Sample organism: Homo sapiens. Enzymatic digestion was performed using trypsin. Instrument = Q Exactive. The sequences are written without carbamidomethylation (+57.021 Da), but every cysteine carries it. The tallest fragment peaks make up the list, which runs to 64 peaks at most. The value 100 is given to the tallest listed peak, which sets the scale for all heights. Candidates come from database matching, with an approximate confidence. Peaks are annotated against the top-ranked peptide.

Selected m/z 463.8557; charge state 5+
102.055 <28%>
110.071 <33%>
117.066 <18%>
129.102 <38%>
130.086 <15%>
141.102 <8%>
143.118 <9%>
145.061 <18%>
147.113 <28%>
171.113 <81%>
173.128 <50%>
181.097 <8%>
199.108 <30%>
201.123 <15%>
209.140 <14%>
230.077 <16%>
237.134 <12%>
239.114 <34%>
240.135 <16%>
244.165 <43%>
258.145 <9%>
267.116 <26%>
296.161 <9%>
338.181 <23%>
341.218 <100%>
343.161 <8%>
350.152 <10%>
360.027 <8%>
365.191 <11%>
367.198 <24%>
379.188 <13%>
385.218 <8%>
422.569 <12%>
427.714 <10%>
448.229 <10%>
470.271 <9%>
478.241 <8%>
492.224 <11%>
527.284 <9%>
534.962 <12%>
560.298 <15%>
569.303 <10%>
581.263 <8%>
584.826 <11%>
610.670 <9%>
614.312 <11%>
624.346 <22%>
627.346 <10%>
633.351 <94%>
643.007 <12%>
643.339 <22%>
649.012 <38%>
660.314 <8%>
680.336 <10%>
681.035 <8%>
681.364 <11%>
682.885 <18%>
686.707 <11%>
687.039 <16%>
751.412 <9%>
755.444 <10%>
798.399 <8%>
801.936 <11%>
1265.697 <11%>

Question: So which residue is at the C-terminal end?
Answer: K = lysine.

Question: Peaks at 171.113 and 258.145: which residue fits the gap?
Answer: Gap: 87.032 | Match: serine (S) | Residue mass: 87.032

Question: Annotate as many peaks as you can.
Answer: y12^2 = 633.351, b2 = 171.113, y1-H2O = 129.102, y18^3 = 649.012, imm H = 110.071, imm E = 102.055, y1 = 147.113, internal THV = 338.181, y12-H2O^2 = 624.346, y13^2 = 682.885, y19^3 iso1 = 687.039, b3-H2O = 240.135, y1-NH3 = 130.086, y15^3 = 534.962, y12^3 = 422.569, y12 = 1265.697, y19^3 = 686.707, y15^2 = 801.936, y11^2 = 584.826, y5 = 627.346, y6 = 755.444, a2 = 143.118, y17^3 = 610.670, b3 = 258.145, y14^2 = 751.412, internal LDN = 343.161, y3 = 385.218

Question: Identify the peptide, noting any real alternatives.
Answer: {"IGSLDNITHVPGGGNKKIETHK": "99%"}

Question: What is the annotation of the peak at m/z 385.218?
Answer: The signal at m/z 385.218 corresponds to y3, namely the last 3 residues (THK), charge 1+.

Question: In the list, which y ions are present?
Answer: y1, y3, y5, y6, y11, y12, y13, y14, y15, y17, y18 and y19.

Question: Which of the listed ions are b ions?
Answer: b2 and b3.

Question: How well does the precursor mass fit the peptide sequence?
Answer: Expected m/z 463.8551; deviation +1.2 ppm.